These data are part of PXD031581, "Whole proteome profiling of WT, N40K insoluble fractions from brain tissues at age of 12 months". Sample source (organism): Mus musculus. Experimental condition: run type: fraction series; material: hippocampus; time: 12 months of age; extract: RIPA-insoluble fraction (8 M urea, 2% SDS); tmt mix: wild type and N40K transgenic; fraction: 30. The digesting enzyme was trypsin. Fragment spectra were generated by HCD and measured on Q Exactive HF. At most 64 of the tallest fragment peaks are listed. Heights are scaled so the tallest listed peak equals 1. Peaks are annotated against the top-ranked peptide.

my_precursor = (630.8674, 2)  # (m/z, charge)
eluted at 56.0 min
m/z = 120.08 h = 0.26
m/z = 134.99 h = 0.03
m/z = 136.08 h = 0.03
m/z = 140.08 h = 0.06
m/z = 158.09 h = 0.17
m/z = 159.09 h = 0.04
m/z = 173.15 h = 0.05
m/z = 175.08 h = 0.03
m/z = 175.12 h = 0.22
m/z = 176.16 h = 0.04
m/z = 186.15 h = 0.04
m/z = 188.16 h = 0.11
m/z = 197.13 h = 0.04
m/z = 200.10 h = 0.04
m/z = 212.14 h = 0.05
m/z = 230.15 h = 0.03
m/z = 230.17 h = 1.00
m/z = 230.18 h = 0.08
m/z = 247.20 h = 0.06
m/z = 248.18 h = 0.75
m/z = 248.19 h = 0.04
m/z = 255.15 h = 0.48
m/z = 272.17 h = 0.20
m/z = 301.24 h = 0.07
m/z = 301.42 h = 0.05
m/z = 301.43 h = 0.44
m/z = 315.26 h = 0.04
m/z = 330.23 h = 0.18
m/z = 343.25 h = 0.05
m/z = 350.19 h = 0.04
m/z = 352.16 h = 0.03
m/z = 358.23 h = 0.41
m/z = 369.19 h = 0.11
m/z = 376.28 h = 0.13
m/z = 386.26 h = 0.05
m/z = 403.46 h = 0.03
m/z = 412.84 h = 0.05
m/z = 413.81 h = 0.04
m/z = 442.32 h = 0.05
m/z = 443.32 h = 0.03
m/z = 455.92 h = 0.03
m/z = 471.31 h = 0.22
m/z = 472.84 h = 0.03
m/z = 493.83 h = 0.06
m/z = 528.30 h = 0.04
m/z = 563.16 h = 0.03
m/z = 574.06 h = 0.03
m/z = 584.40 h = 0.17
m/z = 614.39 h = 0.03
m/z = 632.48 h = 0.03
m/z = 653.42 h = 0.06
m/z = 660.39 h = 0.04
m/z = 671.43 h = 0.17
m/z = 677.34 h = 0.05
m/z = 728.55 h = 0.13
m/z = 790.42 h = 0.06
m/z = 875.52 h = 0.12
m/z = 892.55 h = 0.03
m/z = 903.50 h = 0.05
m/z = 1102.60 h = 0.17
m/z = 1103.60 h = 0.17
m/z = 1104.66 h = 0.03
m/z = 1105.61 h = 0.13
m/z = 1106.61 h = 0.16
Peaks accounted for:
ion	m/z
y1+ +R	175.12
y2+ +P	272.17
y6+	677.34
y7+ +L	790.42
y8+ +L	903.50
b1+ +(+229.16)-Q	358.23
b2+ +L	471.31
b3+ +L	584.40
b4+ +S	671.43
b6+ +FG	875.52
y1-NH3+	158.09
y2-NH3+	255.15
y3-NH3+	369.19
b4-H2O+	653.42
a1+	330.23
a2+	443.32
imm F	120.08
cleaved tag	230.17
Interpretation: (+229.16)-QLLSFGNPR (99%)
PTMs: a TMT 6/10/11-plex tag on the N-terminus | Formula: C54[13C]4H94N15[15N]O15 | Calculated monoisotopic mass: 1259.7189 Da | Error: +1.1 ppm | Share of listed intensity explained: 51% | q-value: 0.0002 | From protein: Tyrosine-protein kinase Fyn (Fyn, P39688) | Location: 162-170 | Organism: Mus musculus | Neutral mass: 1259.720 Da